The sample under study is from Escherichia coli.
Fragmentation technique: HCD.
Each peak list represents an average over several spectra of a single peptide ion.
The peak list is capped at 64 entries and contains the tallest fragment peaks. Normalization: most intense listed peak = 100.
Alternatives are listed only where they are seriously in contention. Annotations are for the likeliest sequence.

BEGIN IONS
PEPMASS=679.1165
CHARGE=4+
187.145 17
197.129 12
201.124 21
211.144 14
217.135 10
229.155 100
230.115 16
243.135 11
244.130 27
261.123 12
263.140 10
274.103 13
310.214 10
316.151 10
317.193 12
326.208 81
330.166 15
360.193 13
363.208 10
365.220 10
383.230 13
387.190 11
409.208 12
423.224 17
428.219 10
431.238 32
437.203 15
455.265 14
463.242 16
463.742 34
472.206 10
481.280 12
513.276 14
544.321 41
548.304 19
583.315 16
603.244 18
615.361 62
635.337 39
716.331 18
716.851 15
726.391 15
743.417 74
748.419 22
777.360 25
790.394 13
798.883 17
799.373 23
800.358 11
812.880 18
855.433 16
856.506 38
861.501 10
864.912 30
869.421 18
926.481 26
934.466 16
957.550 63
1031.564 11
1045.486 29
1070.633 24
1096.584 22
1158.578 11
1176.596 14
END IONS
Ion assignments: 743.42 [y7], 957.55 [y9], 615.36 [y6], 544.32 [y5], 856.51 [y8], 431.24 [y4], 1045.49 [b9], 1070.63 [y10], 799.37 [b7-H2O], 201.12 [a2], 716.33 [b6], 603.24 [b5], 330.17 [int TLD], 726.39 [y7-NH3], 274.10 [int ASD], 317.19 [y3], 387.19 [int ASDL], 1158.58 [b10], 800.36 [b7-NH3], 472.21 [b4], 316.15 [int SDL]
Match: LDNEMLTLDIVASDLLTLQALNAAR [very high, 99%]
PTMs: none | Chemical formula: C117H201N31O40S | Backbone bonds with an ion: 13 of 24 | From protein: Multiphosphoryl transfer protein (fruB, P69811) | Residues the ladder does not order: L1-E4, T7-D9, V11-L15, A23-R25